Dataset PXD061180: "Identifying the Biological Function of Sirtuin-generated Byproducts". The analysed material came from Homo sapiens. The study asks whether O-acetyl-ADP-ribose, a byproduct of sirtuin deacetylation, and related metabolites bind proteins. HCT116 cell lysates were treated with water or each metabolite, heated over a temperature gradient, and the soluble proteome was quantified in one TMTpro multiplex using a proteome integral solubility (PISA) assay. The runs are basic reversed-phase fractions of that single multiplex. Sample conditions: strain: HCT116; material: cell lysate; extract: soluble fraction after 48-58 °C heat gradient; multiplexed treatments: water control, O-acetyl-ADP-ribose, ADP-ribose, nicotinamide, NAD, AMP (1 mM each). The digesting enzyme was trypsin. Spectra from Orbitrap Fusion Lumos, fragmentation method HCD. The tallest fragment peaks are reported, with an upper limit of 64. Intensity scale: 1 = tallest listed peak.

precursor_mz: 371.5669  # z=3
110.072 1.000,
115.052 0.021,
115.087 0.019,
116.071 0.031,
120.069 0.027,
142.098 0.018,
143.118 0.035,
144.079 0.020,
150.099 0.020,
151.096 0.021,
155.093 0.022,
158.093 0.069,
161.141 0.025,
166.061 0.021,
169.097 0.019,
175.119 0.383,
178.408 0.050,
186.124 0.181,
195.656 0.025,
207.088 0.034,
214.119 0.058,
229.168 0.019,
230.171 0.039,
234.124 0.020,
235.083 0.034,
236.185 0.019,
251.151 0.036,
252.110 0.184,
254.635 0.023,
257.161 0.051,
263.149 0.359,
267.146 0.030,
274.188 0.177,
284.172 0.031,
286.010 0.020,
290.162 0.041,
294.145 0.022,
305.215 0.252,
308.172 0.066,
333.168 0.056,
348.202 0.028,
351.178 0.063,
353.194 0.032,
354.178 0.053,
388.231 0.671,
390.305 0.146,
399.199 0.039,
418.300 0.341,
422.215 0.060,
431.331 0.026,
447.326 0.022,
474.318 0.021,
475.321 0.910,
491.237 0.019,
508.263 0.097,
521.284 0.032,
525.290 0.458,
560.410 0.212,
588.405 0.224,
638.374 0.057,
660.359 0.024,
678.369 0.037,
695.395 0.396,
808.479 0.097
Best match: (tmtpro)-LGLHNVR (firm, 99%)
Mods: a TMTpro tag on the N-terminus
Elemental formula: C43[13C]7H86N14[15N]2O12
Theoretical neutral mass: 1111.6787 Da
Intensity explained: 86%
From protein: Aspartate--tRNA ligase, cytoplasmic (DARS1, P14868)
Protein positions: 481-487
Species: Homo sapiens
Order not fixed by the main ion series: none
Fragment annotation: Imm-H at 110.07, y1-NH3 at 158.09, y1 at 175.12, internal NV-CO at 186.12, internal NV at 214.12, internal LH at 251.15, internal HN at 252.11, y4-NH3²⁺ at 254.64, y2-NH3 at 257.16, y4²⁺ at 263.15, y2 at 274.19, intact tag at 305.22, internal GLH at 308.17, y6²⁺ at 348.20, internal HNV at 351.18, y3 at 388.23, a1 at 390.31, b1 at 418.30, internal GLHN at 422.22, a2 at 447.33, b2 at 475.32, y4-NH3 at 508.26, y4 at 525.29, a3 at 560.41, b3 at 588.41, y5 at 638.37, y6-NH3 at 678.37, y6 at 695.40